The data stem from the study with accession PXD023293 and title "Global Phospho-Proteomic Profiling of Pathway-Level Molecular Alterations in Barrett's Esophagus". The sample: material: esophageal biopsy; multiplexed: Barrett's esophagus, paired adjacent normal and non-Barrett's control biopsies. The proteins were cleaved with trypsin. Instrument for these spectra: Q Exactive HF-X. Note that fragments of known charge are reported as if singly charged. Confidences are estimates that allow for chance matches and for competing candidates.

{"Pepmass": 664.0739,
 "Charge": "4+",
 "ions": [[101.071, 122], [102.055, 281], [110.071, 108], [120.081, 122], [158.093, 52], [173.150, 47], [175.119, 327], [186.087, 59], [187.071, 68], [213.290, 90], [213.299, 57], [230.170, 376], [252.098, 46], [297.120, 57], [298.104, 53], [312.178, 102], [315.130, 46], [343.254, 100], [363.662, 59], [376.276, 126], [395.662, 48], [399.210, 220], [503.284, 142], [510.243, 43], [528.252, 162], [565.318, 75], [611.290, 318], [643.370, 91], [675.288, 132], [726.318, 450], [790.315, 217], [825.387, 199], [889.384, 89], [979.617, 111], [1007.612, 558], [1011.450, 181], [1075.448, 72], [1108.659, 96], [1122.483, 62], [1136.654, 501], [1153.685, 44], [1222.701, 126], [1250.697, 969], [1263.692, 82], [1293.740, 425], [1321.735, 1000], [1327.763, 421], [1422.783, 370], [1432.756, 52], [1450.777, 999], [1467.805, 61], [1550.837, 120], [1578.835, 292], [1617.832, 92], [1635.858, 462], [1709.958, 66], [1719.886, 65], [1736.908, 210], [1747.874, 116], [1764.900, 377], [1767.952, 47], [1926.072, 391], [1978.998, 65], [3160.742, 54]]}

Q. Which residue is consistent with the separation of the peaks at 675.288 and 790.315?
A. Difference 115.027, in line with aspartate (D) (residue mass 115.027).

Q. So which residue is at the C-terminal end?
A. R = arginine.

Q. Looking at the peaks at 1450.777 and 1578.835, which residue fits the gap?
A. Observed 128.058, residue mass 128.059, matched to glutamine (Q).

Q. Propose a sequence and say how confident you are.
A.
1. (tmt)-LC(cam)FK(tmt)ENAEQGEVDM(ox)ESHR, probability 99%

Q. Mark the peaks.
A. 101.071: immonium Q, 102.055: immonium E, 110.071: immonium H, 120.081: immonium F, 158.093: y1-NH3, 175.119: y1, 186.087: internal NA, 187.071: internal GE, 230.170: intact tag, 297.120: internal ENA-H2O, 312.178: y2, 315.130: internal ENA, 343.254: b1, 363.662: y6-CH4SO^2, 395.662: y6^2, 399.210: y3, 503.284: b2, 510.243: y4-H2O, 528.252: y4, 611.290: y5-CH4SO, 675.288: y5, 726.318: y6-CH4SO, 790.315: y6, 825.387: y7-CH4SO, 889.384: y7, 979.617: a4, 1007.612: b4, 1011.450: y9-CH4SO, 1075.448: y9, 1108.659: a5, 1136.654: b5, 1222.701: a6, 1250.697: b6, 1293.740: a7, 1321.735: b7, 1422.783: a8, 1432.756: b8-H2O, 1450.777: b8, 1550.837: a9, 1578.835: b9, 1617.832: b10-H2O, 1635.858: b10, 1736.908: a11, 1747.874: b11-NH3, 1764.900: b11, 1978.998: b13